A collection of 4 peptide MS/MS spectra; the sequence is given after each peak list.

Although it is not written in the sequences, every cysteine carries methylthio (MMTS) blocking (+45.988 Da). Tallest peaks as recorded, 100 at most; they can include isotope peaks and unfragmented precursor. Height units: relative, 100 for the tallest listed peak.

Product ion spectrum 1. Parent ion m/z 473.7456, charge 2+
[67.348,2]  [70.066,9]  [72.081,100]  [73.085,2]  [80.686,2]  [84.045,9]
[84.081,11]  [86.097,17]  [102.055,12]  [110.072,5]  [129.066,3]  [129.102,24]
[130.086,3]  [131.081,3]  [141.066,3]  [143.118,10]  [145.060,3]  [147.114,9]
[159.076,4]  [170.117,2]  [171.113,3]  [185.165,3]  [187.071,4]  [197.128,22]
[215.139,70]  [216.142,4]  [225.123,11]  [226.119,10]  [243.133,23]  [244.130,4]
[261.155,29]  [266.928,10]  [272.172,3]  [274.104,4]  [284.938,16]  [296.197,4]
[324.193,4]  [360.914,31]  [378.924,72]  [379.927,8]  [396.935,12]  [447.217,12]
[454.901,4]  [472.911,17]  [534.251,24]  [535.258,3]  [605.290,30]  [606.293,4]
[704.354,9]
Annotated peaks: 72.081 [immonium V], 73.085 [immonium V 13C], 84.045 [immonium E-H2O], 84.081 [immonium K-NH3], 86.097 [immonium L/I], 102.055 [a1], 129.102 [y1-H2O], 130.086 [y1-NH3], 131.081 [internal-AS-CO], 141.066 [internal-AS-H2O], 143.118 [internal-VA-CO], 145.060 [internal-SG], 147.114 [y1], 159.076 [internal-AS], 171.113 [internal-VA], 187.071 [internal-GE], 215.139 [a2], 216.142 [a2 13C], 225.123 [b2-H2O], 243.133 [b2], 244.130 [y2-NH3], 261.155 [y2], 274.104 [internal-SGE], 324.193 [b3-H2O], 447.217 [y4], 534.251 [y5], 535.258 [y5 13C], 605.290 [y6], 606.293 [y6 13C], 704.354 [y7]
Interpretation: ELVASGENK 0.99
Precursor mass error: -0.1 ppm; Share of listed intensity explained: 66%; Cleavages seen: 6 of 8; Order taken from the database: E1-L2, G6-E7

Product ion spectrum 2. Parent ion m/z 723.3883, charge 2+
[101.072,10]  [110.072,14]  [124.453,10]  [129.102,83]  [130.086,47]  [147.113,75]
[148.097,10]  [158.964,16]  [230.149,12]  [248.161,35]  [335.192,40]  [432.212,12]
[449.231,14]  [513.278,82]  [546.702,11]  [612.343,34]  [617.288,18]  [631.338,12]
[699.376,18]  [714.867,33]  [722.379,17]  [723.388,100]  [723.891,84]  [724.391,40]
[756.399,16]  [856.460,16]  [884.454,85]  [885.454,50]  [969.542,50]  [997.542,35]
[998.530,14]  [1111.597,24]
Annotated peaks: 101.072 [immonium Q], 129.102 [y1-H2O], 130.086 [y1-NH3], 147.113 [y1], 230.149 [y2-H2O], 248.161 [y2], 335.192 [y3], 432.212 [y4-NH3], 449.231 [y4], 513.278 [b4], 612.343 [b5], 699.376 [b6], 714.867 [prec-NH3++], 723.388 [prec++], 723.891 [prec++ 13C], 724.391 [prec++ 13C2], 756.399 [b7], 856.460 [a8], 884.454 [b8], 885.454 [b8 13C], 969.542 [a9], 997.542 [b9]
Interpretation: RLQDVSGQLNSTK 0.99
Precursor mass error: -0.9 ppm; Share of listed intensity explained: 87%; Cleavages seen: 9 of 12; Order taken from the database: R1-D4

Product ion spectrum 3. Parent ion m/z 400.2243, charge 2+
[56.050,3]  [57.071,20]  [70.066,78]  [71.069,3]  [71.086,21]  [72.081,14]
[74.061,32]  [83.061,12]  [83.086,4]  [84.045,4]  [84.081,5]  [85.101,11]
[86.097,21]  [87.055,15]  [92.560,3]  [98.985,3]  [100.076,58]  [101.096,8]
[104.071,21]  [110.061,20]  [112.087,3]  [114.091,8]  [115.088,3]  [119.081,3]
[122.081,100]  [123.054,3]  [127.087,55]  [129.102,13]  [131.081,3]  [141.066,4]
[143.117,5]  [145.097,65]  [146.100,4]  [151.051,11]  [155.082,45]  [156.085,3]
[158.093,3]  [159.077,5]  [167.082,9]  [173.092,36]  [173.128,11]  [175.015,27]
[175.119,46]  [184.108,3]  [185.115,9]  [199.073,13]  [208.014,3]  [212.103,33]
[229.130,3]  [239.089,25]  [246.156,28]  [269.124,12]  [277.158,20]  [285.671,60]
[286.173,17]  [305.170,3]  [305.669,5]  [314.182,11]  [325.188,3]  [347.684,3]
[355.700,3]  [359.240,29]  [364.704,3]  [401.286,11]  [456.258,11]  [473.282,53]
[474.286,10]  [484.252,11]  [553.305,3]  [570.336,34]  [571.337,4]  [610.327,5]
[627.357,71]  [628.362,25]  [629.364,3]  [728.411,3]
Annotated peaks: 70.066 [immonium P], 71.069 [immonium P 13C], 74.061 [immonium T], 86.097 [immonium L/I], 87.055 [immonium N], 112.087 [immonium R-NH3], 131.081 [internal-TG-CO], 141.066 [internal-TG-H2O], 145.097 [a2], 146.100 [a2 13C], 155.082 [b2-H2O], 156.085 [b2-H2O 13C], 158.093 [y1-NH3], 159.077 [internal-TG], 173.092 [b2], 175.119 [y1], 212.103 [b3-H2O], 229.130 [y2-NH3], 246.156 [y2], 269.124 [internal-GPN], 277.158 [y5-NH3++], 285.671 [y5++], 286.173 [y5++ 13C], 305.669 [y6-NH3++], 314.182 [y6++], 325.188 [internal-PNL], 355.700 [y7-H2O++], 359.240 [y3], 364.704 [y7++], 456.258 [y4-NH3], 473.282 [y4], 474.286 [y4 13C], 553.305 [y5-NH3], 570.336 [y5], 571.337 [y5 13C], 610.327 [y6-NH3], 627.357 [y6], 628.362 [y6 13C], 629.364 [y6 13C2], 728.411 [y7]
Interpretation: ATGPNLAR 0.99
Precursor mass error: -0.9 ppm; Share of listed intensity explained: 60%; Cleavages seen: 7 of 7; Order taken from the database: none

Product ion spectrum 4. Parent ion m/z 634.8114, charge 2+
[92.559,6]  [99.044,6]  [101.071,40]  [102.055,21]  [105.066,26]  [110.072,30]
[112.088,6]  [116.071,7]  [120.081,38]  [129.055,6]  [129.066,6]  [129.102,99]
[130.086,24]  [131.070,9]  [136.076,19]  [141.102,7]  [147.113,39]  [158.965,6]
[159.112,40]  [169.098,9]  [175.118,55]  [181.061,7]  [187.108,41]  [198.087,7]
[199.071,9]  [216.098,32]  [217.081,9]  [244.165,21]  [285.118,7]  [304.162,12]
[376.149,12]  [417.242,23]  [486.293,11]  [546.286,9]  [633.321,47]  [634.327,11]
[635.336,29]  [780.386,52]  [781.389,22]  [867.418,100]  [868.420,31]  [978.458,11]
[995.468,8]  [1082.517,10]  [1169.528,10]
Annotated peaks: 101.071 [immonium Q], 102.055 [immonium E], 112.088 [immonium R-NH3], 120.081 [immonium F], 159.112 [a2], 169.098 [b2-H2O], 175.118 [y1], 187.108 [b2], 198.087 [internal-SQ-H2O], 199.071 [internal-SE-H2O], 216.098 [internal-SQ], 217.081 [internal-SE], 304.162 [y2], 417.242 [y3], 546.286 [y4], 780.386 [y6], 781.389 [y6 13C], 867.418 [y7], 868.420 [y7 13C], 978.458 [y8-NH3], 995.468 [y8], 1082.517 [y9], 1169.528 [y10]
Interpretation: VSSQSFSEIER 0.99
Precursor mass error: +3.0 ppm; Share of listed intensity explained: 58%; Cleavages seen: 9 of 10; Order taken from the database: F6-S7

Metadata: Biological source: Homo sapiens. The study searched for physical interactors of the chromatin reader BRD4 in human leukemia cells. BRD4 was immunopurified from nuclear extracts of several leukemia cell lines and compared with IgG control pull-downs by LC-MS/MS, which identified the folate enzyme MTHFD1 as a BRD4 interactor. Recorded for this sample: material: nuclear extract of leukemia cells; treatment: anti-BRD4 pull-down; extract: BRD4 immunopurification, on-bead digest. Protein cleavage by trypsin. Instrument: Q Exactive (fragmentation by HCD).